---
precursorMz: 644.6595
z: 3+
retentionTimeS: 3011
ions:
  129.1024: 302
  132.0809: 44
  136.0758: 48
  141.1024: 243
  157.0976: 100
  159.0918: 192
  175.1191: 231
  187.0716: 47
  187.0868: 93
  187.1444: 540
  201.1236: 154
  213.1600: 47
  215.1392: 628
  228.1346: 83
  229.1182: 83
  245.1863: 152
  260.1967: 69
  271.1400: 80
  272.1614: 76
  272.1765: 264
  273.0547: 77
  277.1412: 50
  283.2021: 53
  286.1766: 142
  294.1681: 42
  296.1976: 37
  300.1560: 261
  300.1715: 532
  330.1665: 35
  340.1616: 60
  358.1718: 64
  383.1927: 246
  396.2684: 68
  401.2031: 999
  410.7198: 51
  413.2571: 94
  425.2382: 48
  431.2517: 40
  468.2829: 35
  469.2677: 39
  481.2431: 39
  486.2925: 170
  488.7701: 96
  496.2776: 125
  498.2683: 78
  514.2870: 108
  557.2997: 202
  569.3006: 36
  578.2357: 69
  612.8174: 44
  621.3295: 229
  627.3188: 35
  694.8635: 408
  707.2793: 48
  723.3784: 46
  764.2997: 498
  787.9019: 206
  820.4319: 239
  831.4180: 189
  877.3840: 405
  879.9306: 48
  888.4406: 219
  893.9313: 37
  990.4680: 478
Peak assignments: 175.1191 is y_1 +R; 498.2683 is y_4 +PPE; 569.3006 is y_5 +A; 723.3784 is y_7 +PG; 820.4319 is y_8 +P; 410.7198 is y_8++; 488.7701 is y_9++ +R; 557.2997 is y_10++ +H; 621.3295 is y_11++ +Q; 694.8635 is y_12++ +F; 787.9019 is y_13++ +W; 831.4180 is y_14++ +S; 888.4406 is y_15++ +N; 157.0976 is b_1 +[+43.0058]-L; 271.1400 is b_2 +N; 358.1718 is b_3 +S; 481.2431 is y_4-NH3; 612.8174 is y_11-NH3++; 879.9306 is y_15-NH3++; 340.1616 is b_3-H2O; 129.1024 is a_1; 159.0918 is imm(W)
Candidate sequences: {"[+43.0058]-LNSWFQHRPPGAPPER": "99%"}
Mods: carbamylation on the N-terminus; Elemental formula: C87H126N28O23; Calculated mass: 1930.9551 Da; Intensity explained: 30%; Bond coverage: 12 of 15; From protein: Mannosyl-oligosaccharide glucosidase (MOGS, Q13724); Protein's organism: Homo sapiens

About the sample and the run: Species sampled: Homo sapiens. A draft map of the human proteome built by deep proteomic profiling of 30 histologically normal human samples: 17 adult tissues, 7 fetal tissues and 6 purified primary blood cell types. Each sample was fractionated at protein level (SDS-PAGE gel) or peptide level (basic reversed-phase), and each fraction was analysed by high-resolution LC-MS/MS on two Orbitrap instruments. Recorded for this sample: clinical group: histologically normal; time: adult; material: monocytes; extract: basic reversed-phase peptide fractionation; method: basic reversed-phase fractionation, LTQ Orbitrap Elite; fraction: 02. The digest was prepared with trypsin. Which fragmentation method? HCD.